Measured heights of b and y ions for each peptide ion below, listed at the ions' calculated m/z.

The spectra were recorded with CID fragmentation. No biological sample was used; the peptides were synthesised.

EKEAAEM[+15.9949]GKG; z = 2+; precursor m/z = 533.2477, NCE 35
468.726   999 <y9^2>;
495.732   756 <b9^2>;
808.351   243 <y8>;
387.187   115 <b3>;
679.308   115 <y7>;
458.225   102 <b4>;
608.271   102 <y6>;
408.191   77 <y4>;
329.656   51 <b6^2>;
805.340   38 <b7>;
258.145   26 <b2>;
431.684   26 <b8^2>;
658.304   26 <b6>;
261.156   13 <y3>;
537.234   13 <y5>